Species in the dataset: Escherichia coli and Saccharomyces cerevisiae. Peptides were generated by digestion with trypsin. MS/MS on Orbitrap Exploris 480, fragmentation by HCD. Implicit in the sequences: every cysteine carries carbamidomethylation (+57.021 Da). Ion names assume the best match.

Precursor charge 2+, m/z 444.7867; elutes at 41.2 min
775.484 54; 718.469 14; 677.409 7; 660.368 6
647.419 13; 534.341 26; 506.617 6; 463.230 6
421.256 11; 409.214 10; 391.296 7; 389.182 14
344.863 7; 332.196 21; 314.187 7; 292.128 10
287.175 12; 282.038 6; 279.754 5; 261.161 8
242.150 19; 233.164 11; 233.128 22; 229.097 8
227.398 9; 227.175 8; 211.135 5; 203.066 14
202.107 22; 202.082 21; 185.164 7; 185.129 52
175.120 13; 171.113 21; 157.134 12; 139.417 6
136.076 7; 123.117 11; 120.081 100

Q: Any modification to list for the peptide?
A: No modification to report.

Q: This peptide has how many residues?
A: It contains 8 residues.

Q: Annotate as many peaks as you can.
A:
120.081 immonium F
775.484 y7
185.129 internal-AL
534.341 y4
171.113 b2
242.150 b3
718.469 y6
647.419 y5
175.120 y1
157.134 internal-AL-CO
421.256 y3
227.175 internal-LI

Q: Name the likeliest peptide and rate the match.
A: IGALIVFR, high

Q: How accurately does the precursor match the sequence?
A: Since the calculated m/z is 444.7869, the error works out to -0.5 ppm.

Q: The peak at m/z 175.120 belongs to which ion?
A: The identity of the m/z 175.120 peak is y1: the last residue (R), charge 1+.

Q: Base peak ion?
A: The peak at m/z 120.081 is assigned to immonium F, which represents the immonium ion of phenylalanine.

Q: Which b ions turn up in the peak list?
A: b2 and b3.